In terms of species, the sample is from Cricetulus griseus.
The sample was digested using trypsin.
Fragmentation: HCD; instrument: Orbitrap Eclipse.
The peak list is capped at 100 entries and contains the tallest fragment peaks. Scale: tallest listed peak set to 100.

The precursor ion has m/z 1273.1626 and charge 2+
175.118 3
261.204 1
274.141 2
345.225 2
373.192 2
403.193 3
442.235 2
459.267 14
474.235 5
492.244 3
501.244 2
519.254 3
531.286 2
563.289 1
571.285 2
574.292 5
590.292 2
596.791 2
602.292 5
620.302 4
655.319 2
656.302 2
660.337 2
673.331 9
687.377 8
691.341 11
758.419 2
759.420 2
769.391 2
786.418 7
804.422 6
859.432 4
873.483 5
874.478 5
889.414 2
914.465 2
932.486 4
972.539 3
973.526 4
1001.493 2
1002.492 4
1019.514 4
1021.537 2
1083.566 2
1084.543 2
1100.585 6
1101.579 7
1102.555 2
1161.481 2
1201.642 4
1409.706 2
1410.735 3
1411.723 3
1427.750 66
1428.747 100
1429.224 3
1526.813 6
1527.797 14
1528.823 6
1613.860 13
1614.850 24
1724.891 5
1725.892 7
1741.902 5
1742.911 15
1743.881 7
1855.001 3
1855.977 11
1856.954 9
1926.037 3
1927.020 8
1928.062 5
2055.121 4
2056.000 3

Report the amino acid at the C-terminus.
Arginine (R).

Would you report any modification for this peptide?
None to report.

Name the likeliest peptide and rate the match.
TATFAQALQSVPETQVSVLDNGLR (99%)

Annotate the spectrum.
- 175.12: y1
- 274.14: b3
- 345.23: y3
- 403.19: b4-H2O
- 442.24: y4-NH3
- 459.27: y4
- 474.24: b5-H2O
- 492.24: b5
- 574.29: y5
- 602.29: b6-H2O
- 620.30: b6
- 673.33: b7-H2O
- 687.38: y6
- 691.34: b7
- 786.42: b8-H2O
- 804.42: b8
- 873.48: y8
- 914.47: b9-H2O
- 932.49: b9
- 972.54: y9
- 1001.49: b10-H2O
- 1002.49: b10-NH3
- 1019.51: b10
- 1083.57: y10-NH3
- 1100.59: y10
- 1101.58: y10 iso1
- 1201.64: y11
- 1410.74: y13-NH3
- 1427.75: y13
- 1428.75: y13 iso1
- 1526.81: y14
- 1613.86: y15
- 1614.85: y15 iso1
- 1724.89: y16-NH3
- 1725.89: y16-NH3 iso1
- 1741.90: y16
- 1855.00: y17
- 1926.04: y18

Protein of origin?
Solute carrier family 26 member 6-like protein (H671_4g13293, A0A061I4F6), residues 916 to 939; number of other genes with the same peptide: 1.

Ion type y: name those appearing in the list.
y1, y3, y4, y5, y6, y8, y9, y10, y11, y13, y14, y15, y16, y17 and y18.

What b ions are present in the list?
b3, b5, b6, b7, b8, b9 and b10.